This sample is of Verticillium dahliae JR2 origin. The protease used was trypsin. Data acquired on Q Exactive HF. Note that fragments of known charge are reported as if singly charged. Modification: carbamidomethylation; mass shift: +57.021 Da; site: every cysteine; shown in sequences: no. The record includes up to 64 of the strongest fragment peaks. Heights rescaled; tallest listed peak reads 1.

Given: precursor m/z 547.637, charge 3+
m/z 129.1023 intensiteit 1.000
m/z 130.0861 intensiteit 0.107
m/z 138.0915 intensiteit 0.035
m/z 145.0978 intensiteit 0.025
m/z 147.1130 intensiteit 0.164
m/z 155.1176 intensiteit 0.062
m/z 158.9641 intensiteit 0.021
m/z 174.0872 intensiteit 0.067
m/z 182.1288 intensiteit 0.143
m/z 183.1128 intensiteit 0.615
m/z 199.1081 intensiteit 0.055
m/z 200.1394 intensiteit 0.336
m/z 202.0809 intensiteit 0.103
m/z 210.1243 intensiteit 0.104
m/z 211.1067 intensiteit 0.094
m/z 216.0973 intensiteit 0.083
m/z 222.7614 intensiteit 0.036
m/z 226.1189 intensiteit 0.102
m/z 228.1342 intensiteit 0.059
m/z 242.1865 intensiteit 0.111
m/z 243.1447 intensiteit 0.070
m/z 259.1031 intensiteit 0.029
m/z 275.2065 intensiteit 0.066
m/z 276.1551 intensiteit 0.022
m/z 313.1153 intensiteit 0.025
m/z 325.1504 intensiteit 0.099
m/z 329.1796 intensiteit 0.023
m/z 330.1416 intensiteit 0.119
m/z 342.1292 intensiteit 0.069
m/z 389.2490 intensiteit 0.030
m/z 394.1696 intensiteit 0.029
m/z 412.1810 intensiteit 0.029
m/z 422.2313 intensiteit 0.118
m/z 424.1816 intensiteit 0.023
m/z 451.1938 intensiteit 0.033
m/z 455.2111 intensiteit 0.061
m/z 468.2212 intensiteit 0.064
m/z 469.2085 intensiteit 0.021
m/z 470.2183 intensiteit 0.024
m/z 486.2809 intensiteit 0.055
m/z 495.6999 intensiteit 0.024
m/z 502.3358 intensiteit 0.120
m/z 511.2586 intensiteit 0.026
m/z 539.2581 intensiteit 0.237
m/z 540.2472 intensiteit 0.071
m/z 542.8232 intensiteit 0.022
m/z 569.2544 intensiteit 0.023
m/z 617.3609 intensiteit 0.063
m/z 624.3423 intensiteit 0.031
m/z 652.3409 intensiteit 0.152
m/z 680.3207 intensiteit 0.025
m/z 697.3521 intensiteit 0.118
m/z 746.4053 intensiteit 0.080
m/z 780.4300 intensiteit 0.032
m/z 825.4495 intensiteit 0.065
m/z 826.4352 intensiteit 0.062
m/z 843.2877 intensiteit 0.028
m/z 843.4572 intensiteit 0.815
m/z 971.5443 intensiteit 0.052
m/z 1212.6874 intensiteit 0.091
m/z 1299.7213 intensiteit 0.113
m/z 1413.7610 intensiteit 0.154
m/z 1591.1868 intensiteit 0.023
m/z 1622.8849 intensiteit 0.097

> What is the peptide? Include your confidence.
QVNSGALKPEDLNKK
Confidence: near certain, 99%
Next best: none close

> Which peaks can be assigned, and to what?
129.1023	y1-H2O
843.4572	y7
200.1394	a2
539.2581	b6-H2O
147.1130	y1
1413.7610	y13
652.3409	b7-H2O
502.3358	y4
330.1416	int(NSGA)
697.3521	int(PEDLNK)
422.2313	y7²⁺
1299.7213	y12
242.1865	int(LK)
130.0861	y1-NH3
210.1243	b2-H2O
202.0809	int(NS)
325.1504	b3-NH3
211.1067	b2-NH3
1212.6874	y11
216.0973	int(SGA)
746.4053	y6
540.2472	b6-NH3
243.1447	int(NK)
342.1292	int(PED)
174.0872	int(NS-CO)
275.2065	y2
825.4495	y7-H2O
468.2212	b5-H2O
617.3609	y5
826.4352	y7-NH3
455.2111	int(PEDL)
228.1342	b2
486.2809	y8²⁺
971.5443	y8
780.4300	b8-H2O
389.2490	y3
259.1031	int(NSG)
412.1810	b4-NH3
329.1796	int(SGAL)
569.2544	int(PEDLN)
542.8232	y9²⁺
469.2085	b5-NH3

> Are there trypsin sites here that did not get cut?
It contains 1, located after K14.

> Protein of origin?
Gfo/Idh/MocA-like oxidoreductase N-terminal domain-containing protein (BJF96_g6071, A0A2J8C1F0), residues 363 to 377.